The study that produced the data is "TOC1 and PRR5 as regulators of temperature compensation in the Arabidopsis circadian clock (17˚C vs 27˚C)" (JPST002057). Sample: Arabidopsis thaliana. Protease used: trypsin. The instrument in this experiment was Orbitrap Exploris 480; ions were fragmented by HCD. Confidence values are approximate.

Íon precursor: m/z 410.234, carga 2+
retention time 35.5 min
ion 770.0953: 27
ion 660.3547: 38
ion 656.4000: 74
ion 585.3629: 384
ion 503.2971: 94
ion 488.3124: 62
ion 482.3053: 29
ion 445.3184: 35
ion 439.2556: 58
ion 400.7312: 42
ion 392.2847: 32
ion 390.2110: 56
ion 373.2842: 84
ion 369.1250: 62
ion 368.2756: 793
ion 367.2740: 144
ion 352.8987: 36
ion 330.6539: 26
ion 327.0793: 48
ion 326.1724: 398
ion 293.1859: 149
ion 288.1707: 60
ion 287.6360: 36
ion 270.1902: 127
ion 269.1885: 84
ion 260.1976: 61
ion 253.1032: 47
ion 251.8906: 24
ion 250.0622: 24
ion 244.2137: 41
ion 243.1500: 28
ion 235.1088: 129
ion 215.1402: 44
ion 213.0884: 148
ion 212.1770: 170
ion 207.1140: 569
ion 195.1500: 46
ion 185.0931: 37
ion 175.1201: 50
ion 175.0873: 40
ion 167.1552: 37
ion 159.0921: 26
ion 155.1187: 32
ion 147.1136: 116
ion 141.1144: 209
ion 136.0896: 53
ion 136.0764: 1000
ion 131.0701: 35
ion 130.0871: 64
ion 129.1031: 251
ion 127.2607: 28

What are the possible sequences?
{"YAPDLIK": 0.99}

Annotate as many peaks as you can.
147.1136 is y(1) +K, 260.1976 is y(2) +I, 373.2842 is y(3) +L, 488.3124 is y(4) +D, 585.3629 is y(5) +P, 293.1859 is y(5)^2, 656.4000 is y(6) +A, 235.1088 is b(2) +YA, 129.1031 is y(1)-H2O, 130.0871 is y(1)-NH3, 207.1140 is a(2), 185.0931 is int(PD-CO), 213.0884 is int(PD), 326.1724 is int(PDL), 439.2556 is int(PDLI), 136.0764 is immonium Y

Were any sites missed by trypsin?
No site was missed.

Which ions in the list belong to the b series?
b2.

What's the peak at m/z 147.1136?
The peak at m/z 147.1136 is assigned to y(1), which represents the last residue (K), charge 1+.